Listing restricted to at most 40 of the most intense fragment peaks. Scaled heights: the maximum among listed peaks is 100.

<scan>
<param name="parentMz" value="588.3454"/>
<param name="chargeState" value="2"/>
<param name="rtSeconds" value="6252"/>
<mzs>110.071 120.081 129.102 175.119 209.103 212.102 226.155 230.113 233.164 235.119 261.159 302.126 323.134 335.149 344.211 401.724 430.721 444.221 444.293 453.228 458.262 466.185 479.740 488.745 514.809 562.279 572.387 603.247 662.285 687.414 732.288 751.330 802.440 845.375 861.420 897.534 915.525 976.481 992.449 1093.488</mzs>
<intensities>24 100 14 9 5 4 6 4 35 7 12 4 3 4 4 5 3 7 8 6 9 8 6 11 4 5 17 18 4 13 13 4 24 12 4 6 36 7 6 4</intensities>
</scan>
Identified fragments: 175.119 -> y1 +R | 444.293 -> y4 +GVL | 572.387 -> y5 +K | 687.414 -> y6 +D | 344.211 -> y6++ | 802.440 -> y7 +D | 401.724 -> y7++ | 915.525 -> y8 +I | 458.262 -> y8++ | 514.809 -> y9++ +I | 261.159 -> b2 +FI | 233.164 -> a2 | 120.081 -> immonium F
Call: FIIDDKGVLR
Certainty: confident
Modifications: none
Precursor error: +4.5 ppm
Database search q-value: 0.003
Residues the ladder does not order: G7-L9

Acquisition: Sample species: Mus musculus. The study asks how changes in global protein synthesis rates alter protein degradation and dilution rates in mammalian cells. It combines live-cell imaging and modelling with label-free proteomics of mouse fibroblasts (NIH/3T3) and mouse embryonic stem cells (CGR8) treated with cycloheximide or DMSO vehicle. Proteins were proteolysed with trypsin. The measurements used Orbitrap Exploris 480 as the mass spectrometer and HCD for fragmentation.